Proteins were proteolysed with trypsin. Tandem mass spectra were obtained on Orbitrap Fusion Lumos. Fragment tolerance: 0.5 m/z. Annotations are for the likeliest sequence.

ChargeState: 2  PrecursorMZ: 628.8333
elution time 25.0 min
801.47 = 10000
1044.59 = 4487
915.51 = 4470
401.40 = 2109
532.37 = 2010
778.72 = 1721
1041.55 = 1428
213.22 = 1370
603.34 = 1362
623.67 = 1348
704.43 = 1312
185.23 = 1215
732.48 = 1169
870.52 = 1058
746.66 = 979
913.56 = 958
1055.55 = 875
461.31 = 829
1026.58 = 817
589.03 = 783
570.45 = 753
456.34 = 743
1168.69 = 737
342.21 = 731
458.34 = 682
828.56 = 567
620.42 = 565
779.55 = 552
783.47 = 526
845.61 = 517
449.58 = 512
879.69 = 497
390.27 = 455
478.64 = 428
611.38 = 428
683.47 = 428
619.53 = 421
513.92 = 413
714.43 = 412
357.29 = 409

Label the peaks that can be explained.
185.23 is a2, 213.22 is b2, 342.21 is b3, 390.27 is y4, 401.40 is y9^2+, 456.34 is b4, 458.34 is y10^2+, 461.31 is y5, 513.92 is y11-H2O^2+, 532.37 is y6, 570.45 is y12-H2O^2+, 603.34 is y7, 704.43 is y8, 783.47 is y9-H2O, 801.47 is y9, 915.51 is y10, 1026.58 is y11-H2O, 1044.59 is y11

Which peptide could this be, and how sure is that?
- VLENPTAAASGAR - 0.99

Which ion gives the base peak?
mz=801.47; ion=y9; description=the last 9 residues (PTAAASGAR), charge 1+